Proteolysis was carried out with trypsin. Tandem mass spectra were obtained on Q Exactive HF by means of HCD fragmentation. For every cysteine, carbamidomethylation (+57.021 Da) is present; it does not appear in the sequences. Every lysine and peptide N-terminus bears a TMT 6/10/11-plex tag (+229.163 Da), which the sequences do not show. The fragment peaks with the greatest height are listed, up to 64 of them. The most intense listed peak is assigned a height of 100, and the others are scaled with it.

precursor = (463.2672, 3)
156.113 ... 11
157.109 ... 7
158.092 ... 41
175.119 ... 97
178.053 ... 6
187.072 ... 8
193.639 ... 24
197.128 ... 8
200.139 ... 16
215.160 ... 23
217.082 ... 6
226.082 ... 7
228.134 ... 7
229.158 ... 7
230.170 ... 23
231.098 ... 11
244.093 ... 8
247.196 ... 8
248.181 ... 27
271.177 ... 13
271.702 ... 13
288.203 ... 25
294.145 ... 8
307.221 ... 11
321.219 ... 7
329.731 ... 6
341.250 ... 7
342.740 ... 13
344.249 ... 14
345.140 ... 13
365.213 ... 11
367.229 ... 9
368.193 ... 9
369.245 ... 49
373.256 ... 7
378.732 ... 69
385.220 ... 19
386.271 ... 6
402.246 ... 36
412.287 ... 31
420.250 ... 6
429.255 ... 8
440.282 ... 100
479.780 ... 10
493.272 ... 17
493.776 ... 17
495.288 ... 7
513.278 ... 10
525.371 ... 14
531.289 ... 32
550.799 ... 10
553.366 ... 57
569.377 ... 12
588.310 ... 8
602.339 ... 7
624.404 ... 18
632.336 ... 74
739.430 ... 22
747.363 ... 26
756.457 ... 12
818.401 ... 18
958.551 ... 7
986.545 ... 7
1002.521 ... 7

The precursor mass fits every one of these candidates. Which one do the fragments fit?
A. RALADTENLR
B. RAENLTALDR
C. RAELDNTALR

A

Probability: 0.99
Labelled peaks:
  157.109 y1-H2O
  158.092 y1-NH3
  175.119 y1
  187.072 internal AD
  193.639 b1 2+
  200.139 internal NL-CO
  217.082 internal DT
  226.082 internal EN-H2O
  228.134 internal NL
  229.158 b2 2+
  230.170 cleaved tag
  231.098 internal TE
  244.093 internal EN
  271.177 y2-NH3
  288.203 y2
  321.219 b4 2+
  345.140 internal TEN
  378.732 b5 2+
  385.220 y3-NH3
  386.271 b1
  402.246 y3
  420.250 b6-H2O 2+
  429.255 b6 2+
  440.282 b2-NH3
  493.776 b7 2+
  513.278 y4-H2O
  531.289 y4
  550.799 b8 2+
  553.366 b3-NH3
  624.404 b4-NH3
  632.336 y5
  739.430 b5-NH3
  747.363 y6
  756.457 b5
  818.401 y7
  958.551 a7
  986.545 b7
  1002.521 y9